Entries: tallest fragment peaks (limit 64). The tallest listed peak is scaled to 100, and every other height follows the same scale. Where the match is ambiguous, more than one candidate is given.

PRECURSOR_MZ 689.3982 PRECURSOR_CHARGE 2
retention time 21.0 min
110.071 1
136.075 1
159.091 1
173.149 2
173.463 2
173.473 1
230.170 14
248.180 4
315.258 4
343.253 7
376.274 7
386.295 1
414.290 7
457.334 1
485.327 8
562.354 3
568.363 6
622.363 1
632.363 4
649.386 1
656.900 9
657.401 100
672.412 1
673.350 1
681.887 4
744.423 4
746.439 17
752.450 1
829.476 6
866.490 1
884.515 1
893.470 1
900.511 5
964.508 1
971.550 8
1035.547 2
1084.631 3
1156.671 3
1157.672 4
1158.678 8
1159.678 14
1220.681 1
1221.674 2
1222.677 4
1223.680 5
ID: [TMT6plex]-LAAM[Oxidation]PSWK[TMT6plex]
Estimated confidence: very high
Formula: C58[13C]8H106N12[15N]2O15S
Mass error: -5.3 ppm
Cleavages seen: 7 of 7
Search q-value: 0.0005
From protein: Amino acid permease/ SLC12A domain-containing protein (CTHT_0001790, G0RZ58)
Residues: 561-568
Measured neutral mass: 1376.782 Da
Order not fixed by the main ion series: none
Annotation: 657.401 [prec-CH4SO++]; 746.439 [y4]; 230.170 [intact tag]; 485.327 [b3]; 971.550 [y7-CH4SO]; 343.253 [b1]; 376.274 [y1]; 414.290 [b2]; 568.363 [b4-CH4SO]; 829.476 [y5-CH4SO]; 900.511 [y6-CH4SO]; 315.258 [a1]; 632.363 [b4]; 562.354 [y2]; 1035.547 [y7]; 964.508 [y6]; 649.386 [y3]; 457.334 [a3]; 752.450 [b6-CH4SO]; 893.470 [y5]; 159.091 [immonium W]; 386.295 [a2]

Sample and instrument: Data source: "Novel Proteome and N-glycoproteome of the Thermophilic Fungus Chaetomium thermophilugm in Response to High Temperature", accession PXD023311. The sample originates from Thermochaetoides thermophila. Experimental condition: strain: CGMCC 3.17990; material: mycelium; medium: CCM medium; time: 3 days growth; temperature: 30, 50 and 55 °C mixed in one TMT set; fraction: 7. The protease used was trypsin. Data were collected with HCD fragmentation on Q Exactive Plus.